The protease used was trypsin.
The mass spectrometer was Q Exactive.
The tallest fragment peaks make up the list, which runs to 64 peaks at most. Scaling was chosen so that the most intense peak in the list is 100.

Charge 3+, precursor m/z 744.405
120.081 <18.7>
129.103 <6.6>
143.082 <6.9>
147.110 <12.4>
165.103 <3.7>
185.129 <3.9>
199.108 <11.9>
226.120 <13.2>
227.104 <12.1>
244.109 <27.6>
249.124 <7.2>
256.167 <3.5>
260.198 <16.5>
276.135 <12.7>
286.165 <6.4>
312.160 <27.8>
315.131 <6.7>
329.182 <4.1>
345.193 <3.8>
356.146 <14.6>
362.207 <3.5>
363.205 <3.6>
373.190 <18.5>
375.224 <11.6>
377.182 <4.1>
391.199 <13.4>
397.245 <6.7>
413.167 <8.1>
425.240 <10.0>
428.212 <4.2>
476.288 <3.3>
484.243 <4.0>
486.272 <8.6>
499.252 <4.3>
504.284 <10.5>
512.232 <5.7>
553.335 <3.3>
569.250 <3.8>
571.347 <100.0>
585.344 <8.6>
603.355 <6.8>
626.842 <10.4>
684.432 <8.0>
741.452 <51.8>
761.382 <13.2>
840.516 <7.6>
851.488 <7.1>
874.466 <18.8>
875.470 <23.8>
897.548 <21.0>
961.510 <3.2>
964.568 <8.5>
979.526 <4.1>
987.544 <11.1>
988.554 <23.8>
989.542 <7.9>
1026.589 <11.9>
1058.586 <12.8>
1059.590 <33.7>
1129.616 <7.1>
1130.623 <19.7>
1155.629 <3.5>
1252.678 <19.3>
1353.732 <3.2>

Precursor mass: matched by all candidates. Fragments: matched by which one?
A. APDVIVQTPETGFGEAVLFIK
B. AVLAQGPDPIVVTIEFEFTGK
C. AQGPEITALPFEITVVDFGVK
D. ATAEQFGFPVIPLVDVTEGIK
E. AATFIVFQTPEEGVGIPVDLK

Which one? E, AATFIVFQTPEEGVGIPVDLK. Tally of matched b and y ions: 2 for A, 1 for B, 1 for C, 2 for D and 17 for E.

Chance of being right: 99%
Assigned peaks: 260.198 y2; 375.224 y3; 571.347 y5; 684.432 y6; 741.452 y7; 840.516 y8; 897.548 y9; 1026.589 y10; 1155.629 y11; 1252.678 y12; 626.842 y12 2+; 1353.732 y13; 143.082 b2; 391.199 b4; 504.284 b5; 603.355 b6; 979.526 b9; 129.103 y1-H2O; 553.335 y5-H2O; 226.120 b3-H2O; 373.190 b4-H2O; 486.272 b5-H2O; 585.344 b6-H2O; 961.510 b9-H2O; 363.205 a4; 476.288 a5; 199.108 int TP; 227.104 int PE; 249.124 int TF; 276.135 int FQ; 356.146 int PEE; 362.207 int TFI; 377.182 int FQT; 413.167 int PEEG; 425.240 int IPVD; 120.081 Imm-F